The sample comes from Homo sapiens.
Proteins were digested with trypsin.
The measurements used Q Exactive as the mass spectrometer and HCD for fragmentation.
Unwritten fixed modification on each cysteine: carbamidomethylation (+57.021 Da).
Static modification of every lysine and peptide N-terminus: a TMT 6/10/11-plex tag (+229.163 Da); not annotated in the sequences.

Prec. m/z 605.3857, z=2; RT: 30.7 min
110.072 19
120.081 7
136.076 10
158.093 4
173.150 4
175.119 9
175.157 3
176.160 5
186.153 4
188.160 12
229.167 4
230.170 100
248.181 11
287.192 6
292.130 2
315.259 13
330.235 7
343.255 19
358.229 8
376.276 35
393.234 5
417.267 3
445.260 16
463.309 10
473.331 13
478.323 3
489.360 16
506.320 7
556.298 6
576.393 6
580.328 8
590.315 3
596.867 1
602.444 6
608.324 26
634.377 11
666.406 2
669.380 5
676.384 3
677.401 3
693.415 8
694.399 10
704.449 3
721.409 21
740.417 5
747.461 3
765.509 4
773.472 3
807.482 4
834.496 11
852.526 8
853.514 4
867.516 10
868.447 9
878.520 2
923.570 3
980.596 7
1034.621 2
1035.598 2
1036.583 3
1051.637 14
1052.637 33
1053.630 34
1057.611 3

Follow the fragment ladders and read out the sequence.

Taking the precursor at m/z 605.3857 with its charge of 2+, we get a neutral mass of 1208.757 Da.

Series: y; read from: C-terminus; start: water plus a proton (19.018):
y1 376.276: +357.258 = K(+229.16)
y2 489.360: +113.084 = L/I
y3 602.444: +113.084 = L/I
y4 765.509: +163.065 = Y
y6 923.570: +158.061 = possibly A + S, or G + T
Remainder from the last y ion to MH+: 286.19 = G with the terminal +229.16

Beginning at a proton (1.007), read the b ions from the N-terminus:
b1 287.192: +286.185 = G with the terminal +229.16
b2 358.229: +71.037 = A
b3 445.260: +87.031 = S
b4 608.324: +163.064 = Y
b5 721.409: +113.085 = L/I
b6 834.496: +113.087 = L/I
From: last b ion; to: whole peptide (MH+ - H2O); difference: 357.26 = K(+229.16)

The matched peptide reads GASYILK and has a calculated mass of 1208.753 Da. Caveat: nothing in these steps tells L from I.

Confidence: 0.99
Matched peaks: 230.170 is whole tag; 376.276 is y(1); 608.324 is b(4); 721.409 is b(5); 445.260 is b(3); 489.360 is y(2); 834.496 is b(6); 136.076 is imm Y; 358.229 is b(2); 580.328 is a(4); 693.415 is a(5); 330.235 is a(2); 287.192 is b(1); 602.444 is y(3); 765.509 is y(4); 590.315 is b(4)-H2O; 923.570 is y(6); 417.267 is a(3); 596.867 is p-NH3++